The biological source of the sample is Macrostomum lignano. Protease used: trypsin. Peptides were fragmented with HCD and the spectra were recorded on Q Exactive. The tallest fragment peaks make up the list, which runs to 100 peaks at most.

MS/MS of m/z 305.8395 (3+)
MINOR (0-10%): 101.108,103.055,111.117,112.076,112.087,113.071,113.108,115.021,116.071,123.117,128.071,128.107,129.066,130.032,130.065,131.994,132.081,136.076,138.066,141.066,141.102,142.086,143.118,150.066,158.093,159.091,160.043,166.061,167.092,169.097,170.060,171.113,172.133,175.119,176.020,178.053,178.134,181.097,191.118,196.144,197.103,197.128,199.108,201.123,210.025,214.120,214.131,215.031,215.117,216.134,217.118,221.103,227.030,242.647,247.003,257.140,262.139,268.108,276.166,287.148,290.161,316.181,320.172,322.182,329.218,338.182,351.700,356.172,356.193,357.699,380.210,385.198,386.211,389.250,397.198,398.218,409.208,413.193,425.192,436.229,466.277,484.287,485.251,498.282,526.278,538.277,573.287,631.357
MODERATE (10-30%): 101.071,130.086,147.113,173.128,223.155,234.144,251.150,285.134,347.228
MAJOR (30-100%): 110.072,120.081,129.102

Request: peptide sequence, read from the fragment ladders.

Precursor m/z 305.8395 at 3+ works out to 914.497 Da neutral mass.

y fragments, read from the C-terminus, starting with one water and one proton (19.018):
y1 147.113: +128.095 = K
y2 234.144: +87.031 = S
y3 347.228: +113.084 = L/I
y4 484.287: +137.059 = H
y5 631.357: +147.070 = F
Interval from the last y ion to the full peptide (MH+): 284.15 = a gap that fits F + H, or Q + R (order open)

Combined: [284.15]FHLSK. These steps give only the mass of each gap. L stands for leucine or isoleucine, which have the same mass.

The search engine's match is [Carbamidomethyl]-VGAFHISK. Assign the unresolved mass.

[Carbamidomethyl]-VGA weighs 284.148, for the gap of 284.15.
Calculated mass 914.497 Da; observed 914.497 Da.

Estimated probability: 90%
Annotated peaks: 101.071 internal-GA-CO | 101.108 imm K | 110.072 imm H | 120.081 imm F | 129.066 internal-GA | 129.102 a1+ | 130.086 y1-NH3+ | 147.113 y1+ | 173.128 internal-IS-CO | 201.123 internal-IS | 214.120 b2+ | 216.134 y2-H2O+ | 217.118 y2-NH3+ | 223.155 internal-HI-CO | 234.144 y2+ | 242.647 y4++ | 251.150 internal-HI | 257.140 internal-FH-CO | 285.134 internal-FH | 316.181 y5++ | 320.172 internal-HIS-H2O | 329.218 y3-H2O+ | 338.182 internal-HIS | 347.228 y3+ | 351.700 y6++ | 356.172 internal-AFH | 380.210 y7++ | 385.198 b7++ | 398.218 internal-FHI | 413.193 internal-GAFH | 466.277 y4-H2O+ | 484.287 y4+ | 485.251 internal-FHIS | 631.357 y5+